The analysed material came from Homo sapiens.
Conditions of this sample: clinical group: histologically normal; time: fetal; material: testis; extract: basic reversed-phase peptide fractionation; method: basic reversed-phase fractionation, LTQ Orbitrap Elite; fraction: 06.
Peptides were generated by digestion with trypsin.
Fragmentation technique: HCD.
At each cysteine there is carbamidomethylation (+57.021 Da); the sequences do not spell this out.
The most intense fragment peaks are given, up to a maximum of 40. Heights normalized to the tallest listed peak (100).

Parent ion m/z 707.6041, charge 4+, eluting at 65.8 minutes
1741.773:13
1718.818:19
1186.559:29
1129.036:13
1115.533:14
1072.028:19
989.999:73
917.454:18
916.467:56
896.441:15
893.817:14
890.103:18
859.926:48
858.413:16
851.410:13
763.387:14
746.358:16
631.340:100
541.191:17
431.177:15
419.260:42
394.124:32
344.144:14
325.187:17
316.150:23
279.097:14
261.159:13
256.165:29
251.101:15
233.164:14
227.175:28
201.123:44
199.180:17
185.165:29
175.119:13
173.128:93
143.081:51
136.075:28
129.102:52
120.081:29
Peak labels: 120.081 F immonium, 129.102 y1-18, 136.075 Y immonium, 143.081 b1, 173.128 LS-28 internal, 201.123 LS internal, 233.164 FI-28 internal, 251.101 DY-28 internal, 256.165 b2, 261.159 FI internal, 279.097 DY internal, 316.150 SLD internal, 325.187 b3-18, 344.144 LDD internal, 394.124 DDY internal, 419.260 y4, 431.177 SLDD internal, 541.191 DDYF internal, 631.340 y6, 851.410 y15-17(2+), 859.926 y15(2+), 916.467 y16(2+), 989.999 y17(2+), 1129.036 y19(2+), 1186.559 y20(2+)
Proposed sequence: (+43.01)-VLSLDDYFITEVEKEEKDPDSGKK (fairly high, 90%)
Mass error: +2.2 ppm
Intensity explained: 77%
From protein: YLP motif-containing protein 1 (YLPM1, P49750)
Residues: 1868-1891
Precursor neutral mass: 2826.387 Da